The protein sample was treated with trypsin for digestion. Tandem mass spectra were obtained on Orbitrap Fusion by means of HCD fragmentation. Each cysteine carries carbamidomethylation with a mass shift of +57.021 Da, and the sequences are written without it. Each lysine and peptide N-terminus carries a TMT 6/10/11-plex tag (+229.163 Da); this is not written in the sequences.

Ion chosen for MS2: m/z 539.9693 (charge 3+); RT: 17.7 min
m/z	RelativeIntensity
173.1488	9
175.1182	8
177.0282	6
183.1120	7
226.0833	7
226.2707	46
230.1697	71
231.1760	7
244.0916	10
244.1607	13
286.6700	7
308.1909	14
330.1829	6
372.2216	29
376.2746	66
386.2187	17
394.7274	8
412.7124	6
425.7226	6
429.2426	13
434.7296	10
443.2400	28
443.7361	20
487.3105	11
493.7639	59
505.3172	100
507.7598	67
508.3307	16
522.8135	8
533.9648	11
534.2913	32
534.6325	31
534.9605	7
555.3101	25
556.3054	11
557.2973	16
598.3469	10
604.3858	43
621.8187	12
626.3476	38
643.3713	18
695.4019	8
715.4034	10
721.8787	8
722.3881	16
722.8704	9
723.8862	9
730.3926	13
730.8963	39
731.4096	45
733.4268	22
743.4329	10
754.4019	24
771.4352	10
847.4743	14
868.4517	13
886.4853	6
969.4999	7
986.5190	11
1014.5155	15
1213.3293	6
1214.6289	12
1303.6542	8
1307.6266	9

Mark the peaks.
internal-NE-18 = 226.08; tag ion = 230.17; internal-NE = 244.09; y2-18^2 = 244.16; b3^2 = 286.67; y1 = 376.27; b5^2 = 386.22; b6-17^2 = 434.73; b6^2 = 443.24; y2-18 = 487.31; y2 = 505.32; b7^2 = 507.76; precursor-18^3 = 533.96; precursor-17^3 = 534.29; b3-17 = 555.31; b8^2 = 557.30; y3 = 604.39; b9^2 = 621.82; b4-17 = 626.35; b4 = 643.37; y4 = 733.43; a5 = 743.43; b5-17 = 754.40; b5 = 771.44; y5 = 847.47; b6-17 = 868.45; a7 = 986.52; b7 = 1014.52; y9-18 = 1214.63

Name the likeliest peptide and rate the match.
{"REGAQNEVEK": "99%"}

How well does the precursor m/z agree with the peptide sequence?
Taking 539.9702 as the calculated m/z, the error equals -1.7 ppm.

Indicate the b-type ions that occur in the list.
b3, b4, b5, b6, b7, b8 and b9.

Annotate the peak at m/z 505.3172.
m/z: 505.3172 | Ion: y2 | Description: the last 2 residues (EK), charge 1+